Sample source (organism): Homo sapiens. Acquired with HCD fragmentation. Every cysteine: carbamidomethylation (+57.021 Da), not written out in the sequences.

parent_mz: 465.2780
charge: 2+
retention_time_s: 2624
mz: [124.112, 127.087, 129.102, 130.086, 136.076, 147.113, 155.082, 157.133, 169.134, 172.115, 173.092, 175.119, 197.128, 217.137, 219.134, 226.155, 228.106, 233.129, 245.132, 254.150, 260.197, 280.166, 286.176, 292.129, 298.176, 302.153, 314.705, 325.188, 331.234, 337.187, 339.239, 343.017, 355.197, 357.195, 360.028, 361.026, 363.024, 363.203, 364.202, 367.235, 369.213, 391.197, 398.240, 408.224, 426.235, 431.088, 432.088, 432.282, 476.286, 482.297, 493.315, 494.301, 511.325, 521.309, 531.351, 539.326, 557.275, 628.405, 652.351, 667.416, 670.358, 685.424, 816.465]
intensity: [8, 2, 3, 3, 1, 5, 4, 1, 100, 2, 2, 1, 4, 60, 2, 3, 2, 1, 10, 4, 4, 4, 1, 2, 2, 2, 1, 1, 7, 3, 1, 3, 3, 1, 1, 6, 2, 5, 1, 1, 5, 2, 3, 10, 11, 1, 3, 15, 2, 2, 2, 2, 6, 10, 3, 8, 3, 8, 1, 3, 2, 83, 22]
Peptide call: IMGPVTAIK (confident, 99%)
PTMs: none; Formula: C42H76N10O11S; Calculated monoisotopic mass: 928.5416 Da; Backbone bonds with an ion: 8 of 8; Organism: Homo sapiens
What each peak is:
mz,ion
147.113,y1
260.197,y2
331.234,y3
432.282,y4
531.351,y5
628.405,y6
314.705,y6^2
685.424,y7
816.465,y8
245.132,b2
302.153,b3
670.358,b7
129.102,y1-H2O
130.086,y1-NH3
667.416,y7-H2O
652.351,b7-H2O
217.137,a2
127.087,internal GP-CO
155.082,internal GP
169.134,internal PV-CO
173.092,internal TA
197.128,internal PV
254.150,internal GPV
280.166,internal PVT-H2O
286.176,internal TAI
298.176,internal PVT
355.197,internal GPVT
369.213,internal PVTA
482.297,internal PVTAI